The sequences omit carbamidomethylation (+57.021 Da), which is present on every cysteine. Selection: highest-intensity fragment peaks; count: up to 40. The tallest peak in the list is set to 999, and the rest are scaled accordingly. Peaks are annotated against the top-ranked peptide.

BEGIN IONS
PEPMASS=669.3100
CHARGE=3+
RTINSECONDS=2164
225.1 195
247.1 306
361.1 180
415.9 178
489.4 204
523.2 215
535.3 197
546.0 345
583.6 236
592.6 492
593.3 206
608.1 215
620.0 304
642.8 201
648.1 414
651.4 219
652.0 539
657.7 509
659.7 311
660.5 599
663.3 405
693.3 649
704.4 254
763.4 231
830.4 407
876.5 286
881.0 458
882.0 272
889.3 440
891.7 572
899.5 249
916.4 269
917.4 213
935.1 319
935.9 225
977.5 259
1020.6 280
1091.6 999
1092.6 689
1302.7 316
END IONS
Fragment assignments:
| m/z | ion |
|---|---|
| 225.1 | b2 |
| 415.9 | y7++ |
| 489.4 | y8++ |
| 523.2 | b5-H2O |
| 546.0 | y9++ |
| 642.8 | y11-H2O++ |
| 652.0 | y11++ |
| 657.7 | b11++ |
| 663.3 | p-H2O+++ |
| 693.3 | y6 |
| 704.4 | b6 |
| 763.4 | b13-H2O++ |
| 830.4 | y7 |
| 891.7 | y15++ |
| 916.4 | b8 |
| 935.1 | y16++ |
| 977.5 | y8 |
| 1302.7 | y11 |
Plausible peptides:
- HSSTQYPDLFHTEVCGK | 0.99
Chemical formula: C87H128N24O29S
Calculated monoisotopic mass: 2004.9000 Da
Precursor mass error: +4.1 ppm
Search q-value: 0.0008
Precursor neutral mass: 2004.908 Da
Cleavage: one end was not made by the enzyme
Stretches of unproven order: S3-Y6, P7-D8, T12-K17

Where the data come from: This one is from Cutibacterium granulosum DSM 20700. Proteolytic enzyme: trypsin. The instrument in this experiment was Orbitrap Fusion Lumos; ions were fragmented by CID. Fragment tolerance: 0.5 m/z.